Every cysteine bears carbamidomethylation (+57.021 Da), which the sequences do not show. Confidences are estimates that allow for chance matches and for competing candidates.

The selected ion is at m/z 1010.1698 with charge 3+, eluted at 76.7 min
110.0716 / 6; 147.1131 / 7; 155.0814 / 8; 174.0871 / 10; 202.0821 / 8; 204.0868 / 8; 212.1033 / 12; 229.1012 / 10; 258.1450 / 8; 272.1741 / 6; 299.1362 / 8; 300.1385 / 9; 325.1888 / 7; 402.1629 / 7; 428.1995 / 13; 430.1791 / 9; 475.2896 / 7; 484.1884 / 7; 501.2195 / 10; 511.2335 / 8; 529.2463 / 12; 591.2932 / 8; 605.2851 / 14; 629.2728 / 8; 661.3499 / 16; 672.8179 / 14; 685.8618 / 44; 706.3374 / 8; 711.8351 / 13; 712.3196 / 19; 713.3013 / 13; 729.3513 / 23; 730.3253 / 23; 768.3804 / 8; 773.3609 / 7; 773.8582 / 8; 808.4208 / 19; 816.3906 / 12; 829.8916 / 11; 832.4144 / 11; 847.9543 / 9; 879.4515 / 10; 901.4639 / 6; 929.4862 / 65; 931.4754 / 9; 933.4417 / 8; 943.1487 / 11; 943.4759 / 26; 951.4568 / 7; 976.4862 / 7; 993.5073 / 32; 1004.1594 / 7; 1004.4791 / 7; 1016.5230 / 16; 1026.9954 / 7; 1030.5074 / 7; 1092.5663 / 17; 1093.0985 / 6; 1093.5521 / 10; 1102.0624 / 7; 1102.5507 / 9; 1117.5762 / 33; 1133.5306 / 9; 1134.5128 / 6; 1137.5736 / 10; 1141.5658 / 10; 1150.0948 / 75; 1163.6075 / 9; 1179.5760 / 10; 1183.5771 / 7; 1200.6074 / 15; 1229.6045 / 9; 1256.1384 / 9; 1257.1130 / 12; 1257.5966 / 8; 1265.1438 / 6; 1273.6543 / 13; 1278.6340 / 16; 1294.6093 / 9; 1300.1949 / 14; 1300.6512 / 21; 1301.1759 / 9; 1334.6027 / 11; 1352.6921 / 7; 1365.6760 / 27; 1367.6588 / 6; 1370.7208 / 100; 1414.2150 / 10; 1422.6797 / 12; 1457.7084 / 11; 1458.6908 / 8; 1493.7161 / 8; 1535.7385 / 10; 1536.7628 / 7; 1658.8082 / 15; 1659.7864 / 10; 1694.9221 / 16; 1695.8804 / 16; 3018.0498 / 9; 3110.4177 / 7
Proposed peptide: NSPMAQTPPCHLPNIPGVTSPGALIEDSK
Match confidence: 99%
Modified residues: only the fixed ones | Backbone bonds with an ion: 16 of 28 | Protein match: Eukaryotic translation initiation factor 4E-binding protein 2 (Eif4ebp2, P70445) | Residues: 64-92 | Taxon: Mus musculus | Precursor neutral mass: 3027.488 Da
Ions assigned:
110.07: imm H
147.11: y1
155.08: PG internal
174.09: a2
202.08: b2
212.10: PN internal
229.10: PM internal
258.15: GVT internal
299.14: b3
300.14: PMA internal
325.19: LPN internal
428.20: PMAQ internal
430.18: b4
484.19: b5-NH3
501.22: b5
529.25: PMAQT internal
591.29: y5
605.29: PPCHL internal
629.27: b6
685.86: y14^2
712.32: b7-H2O
713.30: b7-NH3
730.33: b7
773.36: b14^2
773.86: b14^2 isotope
829.89: b15^2
847.95: y17^2
929.49: y9
943.15: y27^3
943.48: y27^3 isotope
1004.16: parent-H2O^3
1004.48: parent-NH3^3
1016.52: y10
1092.57: y21-H2O^2
1117.58: y11
1141.57: y22-NH3^2
1150.09: y22^2
1200.61: y23^2
1256.14: y24-NH3^2
1273.65: y13
1334.60: b12
1352.69: y14-H2O
1365.68: y26^2
1370.72: y14
1414.22: y27^2
1457.71: y28^2
1658.81: b15
1694.92: y17

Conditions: The specimen is from Mus musculus. Digest: trypsin. For these measurements the instrument was Orbitrap Exploris 480 and fragmentation was done by HCD.